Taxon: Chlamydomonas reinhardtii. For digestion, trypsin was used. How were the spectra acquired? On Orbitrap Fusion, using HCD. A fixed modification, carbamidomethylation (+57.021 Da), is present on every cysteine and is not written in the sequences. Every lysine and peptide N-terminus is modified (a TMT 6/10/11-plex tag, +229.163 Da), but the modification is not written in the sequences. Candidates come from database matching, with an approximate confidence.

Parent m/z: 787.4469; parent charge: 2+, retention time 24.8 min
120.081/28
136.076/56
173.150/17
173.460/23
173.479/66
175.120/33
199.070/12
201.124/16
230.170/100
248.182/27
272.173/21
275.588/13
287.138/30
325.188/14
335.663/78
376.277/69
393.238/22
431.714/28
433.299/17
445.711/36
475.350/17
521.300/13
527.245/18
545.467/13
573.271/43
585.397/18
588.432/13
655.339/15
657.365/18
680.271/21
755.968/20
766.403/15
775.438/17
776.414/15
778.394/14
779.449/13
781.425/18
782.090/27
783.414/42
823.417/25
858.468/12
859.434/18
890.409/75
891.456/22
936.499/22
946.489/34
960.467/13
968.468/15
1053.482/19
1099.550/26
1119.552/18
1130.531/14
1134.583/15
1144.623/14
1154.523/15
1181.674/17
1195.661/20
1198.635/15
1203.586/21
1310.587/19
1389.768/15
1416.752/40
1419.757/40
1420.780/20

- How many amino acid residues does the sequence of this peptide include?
  A total of 9 residues.

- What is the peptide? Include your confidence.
  YQGMNLYVK
Estimated confidence: very likely, 95%

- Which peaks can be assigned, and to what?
  136.08 -> Y immonium; 376.28 -> y1; 393.24 -> b1; 475.35 -> y2; 521.30 -> b2; 823.42 -> b5; 936.50 -> b6; 1099.55 -> b7; 1181.67 -> y8; 1198.64 -> b8

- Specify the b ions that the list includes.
  b1, b2, b5, b6, b7 and b8.

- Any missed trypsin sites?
  No site was missed.

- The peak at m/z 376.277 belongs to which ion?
  At m/z 376.277 the ion is y1, which denotes the last residue (K), charge 1+.